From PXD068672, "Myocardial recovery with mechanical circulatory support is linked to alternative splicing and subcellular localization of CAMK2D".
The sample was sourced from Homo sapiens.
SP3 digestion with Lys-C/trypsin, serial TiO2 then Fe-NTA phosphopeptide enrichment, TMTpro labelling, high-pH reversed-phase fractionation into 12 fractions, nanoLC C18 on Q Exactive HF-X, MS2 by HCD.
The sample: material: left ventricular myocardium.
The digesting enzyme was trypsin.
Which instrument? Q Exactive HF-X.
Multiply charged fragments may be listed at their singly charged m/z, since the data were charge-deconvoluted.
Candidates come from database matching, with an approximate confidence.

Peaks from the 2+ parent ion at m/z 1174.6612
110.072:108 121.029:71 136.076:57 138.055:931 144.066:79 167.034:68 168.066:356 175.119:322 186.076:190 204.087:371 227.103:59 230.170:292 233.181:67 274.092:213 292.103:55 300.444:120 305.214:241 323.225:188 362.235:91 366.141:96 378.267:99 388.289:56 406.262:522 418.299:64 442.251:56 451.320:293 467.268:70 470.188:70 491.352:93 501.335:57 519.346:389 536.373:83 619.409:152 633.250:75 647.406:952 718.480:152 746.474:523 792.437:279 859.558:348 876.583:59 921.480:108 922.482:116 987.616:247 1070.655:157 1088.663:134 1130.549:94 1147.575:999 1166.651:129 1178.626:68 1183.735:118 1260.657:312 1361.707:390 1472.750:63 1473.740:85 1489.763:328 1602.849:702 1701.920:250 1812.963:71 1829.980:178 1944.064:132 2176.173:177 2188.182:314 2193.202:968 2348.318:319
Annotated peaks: immonium Y (136.076); y(1) (175.119); int. PE (227.103); tag ion (305.214); a(1) (378.267); b(1) (406.262); int. PEEN (470.188); a(2) (491.352); b(2)-H2O (501.335); b(2) (519.346); a(3) (619.409); int. PEENY (633.250); b(3) (647.406); a(4) (718.480); b(4) (746.474); y(6) (792.437); b(5) (859.558); y(7) (921.480); y(7) M+1 (922.482); b(6) (987.616); b(7)-H2O (1070.655); b(7) (1088.663); y(9)-NH3 (1130.549); y(9) (1147.575); b(8)-H2O (1183.735); y(10) (1260.657); y(11) (1361.707); y(12)-NH3 (1472.750); y(12) (1489.763); y(13) (1602.849); y(14) (1701.920); y(15)-NH3 (1812.963); y(15) (1829.980); p (2348.318)
Likeliest peptide: (tmtpro)-TLQVLQTLPEENYQVLR [near certain, 99%]
Modifications: a TMTpro tag on the N-terminus; Mass error: +0.3 ppm; Intensity explained: 61%; From protein: Rho GTPase-activating protein 1 (ARHGAP1, Q07960); Stretches of unproven order: P9-E10, N12-L16